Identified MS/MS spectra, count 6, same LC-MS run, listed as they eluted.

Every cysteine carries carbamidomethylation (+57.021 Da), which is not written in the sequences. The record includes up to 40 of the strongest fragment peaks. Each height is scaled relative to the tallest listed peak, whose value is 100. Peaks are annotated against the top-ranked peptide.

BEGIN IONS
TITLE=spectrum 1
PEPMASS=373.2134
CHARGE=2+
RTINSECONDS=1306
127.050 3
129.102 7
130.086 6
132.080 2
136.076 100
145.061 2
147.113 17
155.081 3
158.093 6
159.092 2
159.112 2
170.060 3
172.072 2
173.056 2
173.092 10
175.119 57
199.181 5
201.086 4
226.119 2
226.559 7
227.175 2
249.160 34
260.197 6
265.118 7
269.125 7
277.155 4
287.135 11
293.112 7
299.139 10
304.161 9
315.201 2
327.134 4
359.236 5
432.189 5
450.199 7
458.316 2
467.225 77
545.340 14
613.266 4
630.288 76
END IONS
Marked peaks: y1-NH3 (158.093), a2 (173.092), y1 (175.119), b2 (201.086), y3 (359.236), y5 (545.340)
Likeliest peptide: AESVALR (prob. 90%)
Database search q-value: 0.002
Taxon: Fervidobacterium pennivorans
Measured neutral mass: 744.412 Da

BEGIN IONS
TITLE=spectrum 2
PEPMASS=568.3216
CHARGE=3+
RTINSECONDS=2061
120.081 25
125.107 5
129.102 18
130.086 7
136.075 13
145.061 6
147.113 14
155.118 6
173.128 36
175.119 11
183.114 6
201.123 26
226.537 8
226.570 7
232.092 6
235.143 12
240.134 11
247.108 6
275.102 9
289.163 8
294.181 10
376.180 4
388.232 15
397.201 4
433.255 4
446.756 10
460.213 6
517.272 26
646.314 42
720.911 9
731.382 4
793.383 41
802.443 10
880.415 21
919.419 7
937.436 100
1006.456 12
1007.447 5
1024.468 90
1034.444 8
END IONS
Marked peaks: y1-H2O (129.102), y1-NH3 (130.086), immonium Y (136.075), y1 (147.113), a2 (235.143), y3 (376.180), y13++ (720.911), y14++ (802.443)
Likeliest peptide: VYLRPGTGKIEINDK (prob. 90%)
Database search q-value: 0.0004
Taxon: Fervidobacterium pennivorans
Measured neutral mass: 1701.943 Da
Likely co-fragmented peptide: LSGSFEEVNR/2 at m/z 569.28, with y1 (175.119), b2 (201.123), y2 (289.163), y3 (388.232), y4 (517.272), y5 (646.314), y6 (793.383), y7 (880.415), y8 (937.436), y9 (1024.468)

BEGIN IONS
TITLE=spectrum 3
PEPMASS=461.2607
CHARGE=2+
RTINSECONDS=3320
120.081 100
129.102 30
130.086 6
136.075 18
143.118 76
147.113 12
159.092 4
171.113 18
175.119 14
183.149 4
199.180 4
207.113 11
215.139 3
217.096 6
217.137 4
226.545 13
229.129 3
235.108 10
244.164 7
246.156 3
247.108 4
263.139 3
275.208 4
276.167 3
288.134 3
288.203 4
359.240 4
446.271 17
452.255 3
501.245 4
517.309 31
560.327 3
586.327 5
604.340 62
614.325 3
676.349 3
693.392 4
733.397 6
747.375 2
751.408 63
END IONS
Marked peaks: immonium F (120.081), a2 (143.118), b2 (171.113), y1 (175.119), int FS-CO (207.113), int FS-H2O (217.096), y2-NH3 (229.129), int FS (235.108), y2 (246.156), y3 (359.240), y4 (446.271), p-H2O++ (452.255), y5 (517.309), y6-H2O (586.327), y6 (604.340), y7-H2O (733.397), y7 (751.408)
Likeliest peptide: GIFSASLAR (prob. 99%)
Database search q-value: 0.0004
Taxon: Fervidobacterium pennivorans
Measured neutral mass: 920.507 Da

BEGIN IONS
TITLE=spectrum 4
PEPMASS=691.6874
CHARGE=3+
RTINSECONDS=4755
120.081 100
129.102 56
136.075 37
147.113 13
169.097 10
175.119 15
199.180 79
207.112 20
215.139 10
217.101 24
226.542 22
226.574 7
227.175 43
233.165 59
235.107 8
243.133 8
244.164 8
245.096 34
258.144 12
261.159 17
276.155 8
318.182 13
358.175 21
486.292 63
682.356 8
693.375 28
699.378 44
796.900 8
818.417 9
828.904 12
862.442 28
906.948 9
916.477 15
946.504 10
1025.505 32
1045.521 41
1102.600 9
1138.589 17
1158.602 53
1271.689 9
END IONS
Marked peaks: immonium F (120.081), y1-H2O (129.102), y1 (147.113), a2 (233.165), y2-NH3 (258.144), b2 (261.159), b3 (318.182), y5 (682.356), y14-CH4SO++ (796.900), y14++ (828.904), y16++ (906.948)
Likeliest peptide: FIGVFGNNDGEKLFLM(+15.99)QK (prob. 90%)
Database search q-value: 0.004
Taxon: Fervidobacterium pennivorans
Measured neutral mass: 2072.040 Da

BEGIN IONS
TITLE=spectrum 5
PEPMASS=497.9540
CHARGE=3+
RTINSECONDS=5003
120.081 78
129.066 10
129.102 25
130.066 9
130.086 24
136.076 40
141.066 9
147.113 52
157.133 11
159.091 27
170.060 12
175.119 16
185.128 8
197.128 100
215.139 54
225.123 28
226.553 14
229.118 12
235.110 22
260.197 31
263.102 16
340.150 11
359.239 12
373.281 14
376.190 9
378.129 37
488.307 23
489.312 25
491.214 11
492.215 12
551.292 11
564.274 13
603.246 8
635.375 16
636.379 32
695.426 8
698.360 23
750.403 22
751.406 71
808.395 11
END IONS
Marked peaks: immonium F (120.081), immonium Y (136.076), immonium W (159.091), y1 (175.119), y4 (551.292), b6 (695.426), y5 (698.360)
Likeliest peptide: KGIPLWVFYVNR (prob. 90%)
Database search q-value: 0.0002
Taxon: Fervidobacterium pennivorans
Measured neutral mass: 1490.840 Da
Likely co-fragmented peptide: ELDFDLLK/2 at m/z 496.77, with y1 (147.113), y2 (260.197), y3 (373.281), y4 (488.307), y5 (635.375), y6 (750.403)

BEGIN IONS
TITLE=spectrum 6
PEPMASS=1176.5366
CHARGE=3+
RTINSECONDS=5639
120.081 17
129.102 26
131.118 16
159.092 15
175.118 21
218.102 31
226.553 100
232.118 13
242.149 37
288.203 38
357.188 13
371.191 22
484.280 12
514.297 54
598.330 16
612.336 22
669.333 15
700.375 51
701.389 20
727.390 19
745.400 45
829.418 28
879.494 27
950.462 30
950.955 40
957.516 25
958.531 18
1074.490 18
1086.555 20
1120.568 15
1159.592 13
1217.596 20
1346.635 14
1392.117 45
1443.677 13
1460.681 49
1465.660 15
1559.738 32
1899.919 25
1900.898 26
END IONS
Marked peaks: immonium F (120.081), immonium W (159.092), y1 (175.118), b2 (242.149), y2 (288.203), int NGGK (357.188), y4 (514.297), b6 (598.330), y5 (700.375), b7-H2O (727.390), b7 (745.400), y6 (829.418), y15++ (950.462), y7 (957.516), y8 (1086.555), b10 (1120.568), y9 (1217.596), y10 (1346.635), y22++ (1392.117), y11-NH3 (1443.677), y11 (1460.681), y23++ (1465.660), y12 (1559.738), y15 (1899.919)
Likeliest peptide: LQNGGKFPMFTSCCPGWVNEMEKEWPELR (prob. 99%)
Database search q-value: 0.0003
Taxon: Fervidobacterium pennivorans
Measured neutral mass: 3526.588 Da

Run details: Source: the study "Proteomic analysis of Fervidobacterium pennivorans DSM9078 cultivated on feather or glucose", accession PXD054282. Species: Fervidobacterium pennivorans DSM 9078. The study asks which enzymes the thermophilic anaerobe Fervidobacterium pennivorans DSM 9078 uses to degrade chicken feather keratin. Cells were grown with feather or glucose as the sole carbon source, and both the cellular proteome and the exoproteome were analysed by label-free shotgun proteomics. Sample conditions: strain: DSM 9078; genome: CP003260. The sample was digested using trypsin. Data were collected on Orbitrap Exploris 480.